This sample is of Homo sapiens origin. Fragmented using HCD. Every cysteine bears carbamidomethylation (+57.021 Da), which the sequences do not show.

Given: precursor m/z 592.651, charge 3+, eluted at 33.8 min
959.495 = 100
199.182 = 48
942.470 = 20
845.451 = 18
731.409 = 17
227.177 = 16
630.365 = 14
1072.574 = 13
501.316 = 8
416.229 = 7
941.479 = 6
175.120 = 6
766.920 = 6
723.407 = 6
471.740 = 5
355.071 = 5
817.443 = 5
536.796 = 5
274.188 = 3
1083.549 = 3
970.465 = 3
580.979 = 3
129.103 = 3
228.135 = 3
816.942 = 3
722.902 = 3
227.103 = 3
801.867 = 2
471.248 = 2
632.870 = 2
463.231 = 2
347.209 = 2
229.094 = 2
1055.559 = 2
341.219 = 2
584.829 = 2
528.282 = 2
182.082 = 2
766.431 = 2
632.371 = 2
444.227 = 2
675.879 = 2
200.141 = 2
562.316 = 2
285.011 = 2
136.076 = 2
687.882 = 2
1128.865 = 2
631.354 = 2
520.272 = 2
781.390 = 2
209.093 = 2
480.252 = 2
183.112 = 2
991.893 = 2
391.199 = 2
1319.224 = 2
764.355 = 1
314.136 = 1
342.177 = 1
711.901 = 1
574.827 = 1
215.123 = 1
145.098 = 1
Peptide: [Acetyl]-SDFAKIINNTENLVR
Match confidence: almost certain, 99%
Also possible: none
Molecular formula: C77H126N22O26
Theoretical neutral mass: 1774.9214 Da
Protein match: Phosphoserine aminotransferase (PSAT1, Q9Y617)
Precursor neutral mass: 1774.931 Da
Stretches of unproven order: S1-D2, F3-I6, N12-L13
Peak identities: 175.120 [y1] | 199.182 [int. II-CO] | 200.141 [int. AK] | 227.177 [int. II] | 228.135 [int. IN] | 229.094 [int. NN] | 274.188 [y2] | 341.219 [int. IIN] | 342.177 [int. INN] | 347.209 [int. FAK] | 471.248 [y8-H2O^2] | 471.740 [y8-NH3^2] | 480.252 [y8^2] | 501.316 [y4] | 528.282 [y9-NH3^2] | 536.796 [y9^2] | 584.829 [y10-NH3^2] | 630.365 [y5] | 731.409 [y6] | 766.431 [y13^2] | 817.443 [b7] | 845.451 [y7] | 941.479 [y8-H2O] | 942.470 [y8-NH3] | 959.495 [y8] | 1055.559 [y9-NH3] | 1072.574 [y9]